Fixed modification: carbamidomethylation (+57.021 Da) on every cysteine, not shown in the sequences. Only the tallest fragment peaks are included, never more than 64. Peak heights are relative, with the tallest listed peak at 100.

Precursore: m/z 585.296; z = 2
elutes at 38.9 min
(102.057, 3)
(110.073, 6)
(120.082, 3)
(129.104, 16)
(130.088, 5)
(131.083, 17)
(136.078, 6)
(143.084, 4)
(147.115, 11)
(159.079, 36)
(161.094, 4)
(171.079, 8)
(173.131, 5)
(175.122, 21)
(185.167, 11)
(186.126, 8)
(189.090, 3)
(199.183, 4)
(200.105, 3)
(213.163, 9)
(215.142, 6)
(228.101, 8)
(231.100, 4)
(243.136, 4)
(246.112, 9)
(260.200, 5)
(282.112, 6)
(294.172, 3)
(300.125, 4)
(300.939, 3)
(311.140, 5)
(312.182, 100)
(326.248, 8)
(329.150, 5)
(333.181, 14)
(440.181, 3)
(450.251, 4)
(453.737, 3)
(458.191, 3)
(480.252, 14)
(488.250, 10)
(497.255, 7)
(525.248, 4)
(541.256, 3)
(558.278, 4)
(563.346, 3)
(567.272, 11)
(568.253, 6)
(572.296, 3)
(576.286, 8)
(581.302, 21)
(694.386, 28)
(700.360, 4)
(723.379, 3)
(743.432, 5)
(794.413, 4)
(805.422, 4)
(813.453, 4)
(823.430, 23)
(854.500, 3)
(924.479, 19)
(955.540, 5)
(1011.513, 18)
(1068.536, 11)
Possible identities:
1) TGSTELTFGEK - near certain
Intensity explained: 52%; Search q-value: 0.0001; Precursor neutral mass: 1168.577 Da
Peak assignments:
- y1, 147.115
- y3, 333.181
- y4, 480.252
- y5, 581.302
- y6, 694.386
- y7, 823.430
- y8, 924.479
- y9, 1011.513
- y10, 1068.536
- b2, 159.079
- b3, 246.112
- y1-H2O, 129.104
- y1-NH3, 130.088
- y7-H2O, 805.422
- y8-H2O++, 453.737
- y9-H2O++, 497.255
- b3-H2O, 228.101
- b4-H2O, 329.150
- b5-H2O, 458.191
- a2, 131.083
- precursor-H2O++, 576.286
- int ST-CO, 161.094
- int ST-H2O, 171.079
- int ST, 189.090
- int LT, 215.142
- int TE, 231.100
- int EL, 243.136
- E immonium, 102.057
- F immonium, 120.082

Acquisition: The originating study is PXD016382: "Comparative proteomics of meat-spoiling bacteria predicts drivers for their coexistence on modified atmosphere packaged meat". Sample conditions: material: bacterial cells; medium: meat simulation medium; time: exponential growth phase. Protease for the digest: trypsin. Fragmentation: HCD; instrument: Q Exactive HF-X.